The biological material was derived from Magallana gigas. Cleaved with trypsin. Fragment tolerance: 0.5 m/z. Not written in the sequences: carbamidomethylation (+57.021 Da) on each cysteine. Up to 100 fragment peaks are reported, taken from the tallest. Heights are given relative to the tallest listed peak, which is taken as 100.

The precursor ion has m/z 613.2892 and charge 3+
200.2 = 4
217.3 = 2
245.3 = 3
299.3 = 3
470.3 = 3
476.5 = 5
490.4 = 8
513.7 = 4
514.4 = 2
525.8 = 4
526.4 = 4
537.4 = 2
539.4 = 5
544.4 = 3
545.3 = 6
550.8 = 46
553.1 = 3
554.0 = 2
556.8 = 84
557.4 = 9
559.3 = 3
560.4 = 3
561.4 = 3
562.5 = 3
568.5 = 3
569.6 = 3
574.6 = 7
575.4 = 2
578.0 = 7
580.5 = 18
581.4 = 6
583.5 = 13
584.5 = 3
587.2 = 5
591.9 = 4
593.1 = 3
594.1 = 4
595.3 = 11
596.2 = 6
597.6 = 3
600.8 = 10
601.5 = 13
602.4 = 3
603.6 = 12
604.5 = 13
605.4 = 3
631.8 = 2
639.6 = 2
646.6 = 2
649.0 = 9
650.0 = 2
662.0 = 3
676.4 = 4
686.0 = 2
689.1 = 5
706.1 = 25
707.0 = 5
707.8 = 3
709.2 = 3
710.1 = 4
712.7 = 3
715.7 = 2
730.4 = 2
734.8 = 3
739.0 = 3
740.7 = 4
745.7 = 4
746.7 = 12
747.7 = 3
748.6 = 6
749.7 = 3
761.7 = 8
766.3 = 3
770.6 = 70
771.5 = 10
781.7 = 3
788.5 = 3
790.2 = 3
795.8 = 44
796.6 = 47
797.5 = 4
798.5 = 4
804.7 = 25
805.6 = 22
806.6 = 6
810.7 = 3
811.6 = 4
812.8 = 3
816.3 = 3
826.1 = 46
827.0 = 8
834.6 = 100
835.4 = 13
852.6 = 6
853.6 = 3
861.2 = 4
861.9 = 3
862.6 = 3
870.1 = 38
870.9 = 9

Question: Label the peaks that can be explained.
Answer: 676.4 [y5+]; 583.5 [y9++]; 649.0 [y10++]; 706.1 [y11++]; 770.6 [y12++]; 834.6 [y13++]; 556.8 [y13+++]; 870.1 [y14++]; 580.5 [y14+++]

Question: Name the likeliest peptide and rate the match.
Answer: VAQENMDVFKDAWER (99%)